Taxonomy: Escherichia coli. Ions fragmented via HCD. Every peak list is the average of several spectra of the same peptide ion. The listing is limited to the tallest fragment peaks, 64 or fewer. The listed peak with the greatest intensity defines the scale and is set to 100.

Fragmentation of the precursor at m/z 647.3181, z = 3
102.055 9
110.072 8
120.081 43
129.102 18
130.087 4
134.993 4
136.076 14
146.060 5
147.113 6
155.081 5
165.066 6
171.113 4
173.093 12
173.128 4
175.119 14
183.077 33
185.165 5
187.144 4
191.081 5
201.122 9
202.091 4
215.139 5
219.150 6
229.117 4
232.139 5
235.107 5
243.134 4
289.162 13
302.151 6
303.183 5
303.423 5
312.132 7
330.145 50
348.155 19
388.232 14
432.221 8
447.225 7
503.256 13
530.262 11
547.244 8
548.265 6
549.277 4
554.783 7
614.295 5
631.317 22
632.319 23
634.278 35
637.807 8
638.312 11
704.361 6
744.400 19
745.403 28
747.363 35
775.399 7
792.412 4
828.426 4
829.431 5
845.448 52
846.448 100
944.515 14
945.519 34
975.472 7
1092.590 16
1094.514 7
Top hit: FKEVAEAW(+3.99)EVLSDEQR
Assignment confidence: high
Runners-up: n/a
Modifications: oxidation to kynurenine on W8; Molecular formula: C85H130N22O30; Calculated mass: 1938.9323 Da; Intensity explained: 21%; Source protein: Curved DNA-binding protein (cbpA, P36659); Taxon: Escherichia coli; Order taken from the database: F1-E6, E14-Q15
Fragment annotation:
| m/z | ion |
|---|---|
| 120.081 | F immonium |
| 634.278 | y5 |
| 747.363 | y6 |
| 175.119 | y1 |
| 102.055 | E immonium |
| 547.244 | y4 |
| 432.221 | y3 |
| 1094.514 | b9 |
| 975.472 | y8 |
| 775.399 | b7 |
| 704.361 | b6 |
| 828.426 | y7-H2O |